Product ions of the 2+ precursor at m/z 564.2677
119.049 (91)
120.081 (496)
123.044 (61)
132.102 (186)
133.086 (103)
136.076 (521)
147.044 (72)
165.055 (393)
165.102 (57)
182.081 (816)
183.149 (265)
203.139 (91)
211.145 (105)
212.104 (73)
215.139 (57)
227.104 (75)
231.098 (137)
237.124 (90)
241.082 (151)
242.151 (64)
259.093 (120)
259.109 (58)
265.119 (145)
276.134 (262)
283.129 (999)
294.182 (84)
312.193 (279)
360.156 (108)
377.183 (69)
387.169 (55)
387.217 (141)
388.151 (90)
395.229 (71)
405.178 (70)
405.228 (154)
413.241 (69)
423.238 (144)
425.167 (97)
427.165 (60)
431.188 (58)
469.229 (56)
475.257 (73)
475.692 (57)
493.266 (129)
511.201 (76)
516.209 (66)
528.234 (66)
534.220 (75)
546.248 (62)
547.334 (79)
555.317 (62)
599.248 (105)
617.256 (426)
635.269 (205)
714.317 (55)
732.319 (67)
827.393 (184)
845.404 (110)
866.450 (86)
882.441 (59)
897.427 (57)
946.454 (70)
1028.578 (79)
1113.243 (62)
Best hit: EEFQTPITY
Probability correct: 99%
Calculated mass: 1126.5183 Da; Precursor error: +2.3 ppm; Protein match: Transcription elongation factor 1 homolog (ELOF1, P60002); Taxon: Homo sapiens; Precursor neutral mass: 1126.521 Da; Order not fixed by the main ion series: F3-Q4
Peak labels: F immonium at 120.08, Y immonium at 136.08, y1 at 182.08, internal-PI-CO at 183.15, internal-PI at 211.15, internal-IT at 215.14, a2 at 231.10, b2-H2O at 241.08, b2 at 259.09, y2-H2O at 265.12, internal-FQ at 276.13, y2 at 283.13, internal-TPI-H2O at 294.18, internal-TPI at 312.19, internal-FQT at 377.18, internal-EFQ-H2O at 387.17, b3-H2O at 388.15, internal-EFQ at 405.18, internal-TPIT at 413.24, y4-H2O at 475.26, y4 at 493.27, b4-H2O at 516.21, b4 at 534.22, b5-H2O at 617.26, b5 at 635.27, b6-H2O at 714.32, b6 at 732.32, b7-H2O at 827.39, b7 at 845.40, b8 at 946.45

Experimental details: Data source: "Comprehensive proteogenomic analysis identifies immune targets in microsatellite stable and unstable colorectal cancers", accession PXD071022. The sample analysed here came from Homo sapiens. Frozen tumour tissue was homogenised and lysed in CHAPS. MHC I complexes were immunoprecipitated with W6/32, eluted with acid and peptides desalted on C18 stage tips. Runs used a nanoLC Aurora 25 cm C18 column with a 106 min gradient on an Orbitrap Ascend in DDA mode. Conditions of this sample: material: primary tumor tissue (rectum); clinical group: rectum adenocarcinoma; extract: HLA class I peptides (W6/32 immunoprecipitation). The peptides under study were measured in the absence of a protease digestion step. Acquisition instrument: Orbitrap Ascend.